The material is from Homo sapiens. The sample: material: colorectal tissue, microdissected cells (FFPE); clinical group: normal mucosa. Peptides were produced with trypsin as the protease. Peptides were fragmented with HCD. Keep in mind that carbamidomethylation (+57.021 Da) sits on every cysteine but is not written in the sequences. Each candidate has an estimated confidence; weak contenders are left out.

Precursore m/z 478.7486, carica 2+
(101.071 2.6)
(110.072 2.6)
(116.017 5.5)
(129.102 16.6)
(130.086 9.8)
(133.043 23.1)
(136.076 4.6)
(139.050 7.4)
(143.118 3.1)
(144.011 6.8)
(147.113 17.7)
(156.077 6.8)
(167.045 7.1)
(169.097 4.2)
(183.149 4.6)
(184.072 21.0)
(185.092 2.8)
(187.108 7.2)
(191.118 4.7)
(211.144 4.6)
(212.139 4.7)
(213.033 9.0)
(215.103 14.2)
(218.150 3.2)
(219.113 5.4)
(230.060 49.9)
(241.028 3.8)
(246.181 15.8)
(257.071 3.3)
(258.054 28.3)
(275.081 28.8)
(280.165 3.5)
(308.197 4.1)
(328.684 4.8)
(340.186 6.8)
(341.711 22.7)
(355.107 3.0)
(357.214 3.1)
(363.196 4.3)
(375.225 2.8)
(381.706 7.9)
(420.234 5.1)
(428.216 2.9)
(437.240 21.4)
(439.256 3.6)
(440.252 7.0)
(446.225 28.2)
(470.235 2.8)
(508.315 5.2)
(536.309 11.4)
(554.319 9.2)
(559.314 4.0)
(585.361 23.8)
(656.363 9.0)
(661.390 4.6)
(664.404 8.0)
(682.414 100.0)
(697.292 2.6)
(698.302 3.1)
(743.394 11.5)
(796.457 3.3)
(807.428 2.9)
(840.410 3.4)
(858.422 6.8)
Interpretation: CNPPLEVK
Match confidence: 99%
PTMs: only the fixed ones
Chemical formula: C41H69N11O13S
Intensity explained: 55%
Backbone bonds with an ion: 6 of 7
Protein match: Calmin (CLMN, Q96JQ2)
Protein positions: 49-56
Observed mass: 955.483 Da
Stretches of unproven order: P4-L5
Fragment matches: 129.102 -> y1-H2O, 130.086 -> y1-NH3, 133.043 -> a1, 147.113 -> y1, 183.149 -> internal PL-CO, 211.144 -> internal PL, 246.181 -> y2, 257.071 -> b2-H2O, 258.054 -> b2-NH3, 275.081 -> b2, 308.197 -> internal PPL, 340.186 -> internal PLE, 341.711 -> y6++, 355.107 -> b3-NH3, 357.214 -> y3-H2O, 375.225 -> y3, 437.240 -> internal PPLE, 439.256 -> internal PLEV, 470.235 -> parent-NH3++, 536.309 -> internal PPLEV, 585.361 -> y5, 664.404 -> y6-H2O, 682.414 -> y6, 796.457 -> y7